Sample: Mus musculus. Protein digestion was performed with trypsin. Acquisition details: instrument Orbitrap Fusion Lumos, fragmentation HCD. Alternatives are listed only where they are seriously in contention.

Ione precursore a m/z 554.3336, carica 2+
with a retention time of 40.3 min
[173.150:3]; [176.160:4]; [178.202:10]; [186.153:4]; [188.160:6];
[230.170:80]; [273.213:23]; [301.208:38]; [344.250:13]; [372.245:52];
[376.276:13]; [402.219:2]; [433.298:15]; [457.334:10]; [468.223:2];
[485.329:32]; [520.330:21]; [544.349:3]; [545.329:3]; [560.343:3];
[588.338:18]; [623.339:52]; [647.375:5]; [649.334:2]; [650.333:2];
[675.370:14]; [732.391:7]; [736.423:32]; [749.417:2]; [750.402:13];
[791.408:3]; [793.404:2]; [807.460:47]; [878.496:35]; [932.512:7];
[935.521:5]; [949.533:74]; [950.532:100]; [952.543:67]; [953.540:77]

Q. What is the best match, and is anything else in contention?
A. (tmt)-AAICSGK(tmt)
Posterior probability: 99%
Could also be: none found

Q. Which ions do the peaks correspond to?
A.
230.170,whole tag
273.213,a1
301.208,b1
344.250,a2
372.245,b2
376.276,y1
433.298,y2
457.334,a3
485.329,b3
520.330,y3
545.329,precursor-H2O^2+
560.343,a4
588.338,b4
623.339,y4
647.375,a5
675.370,b5
732.391,b6
736.423,y5
807.460,y6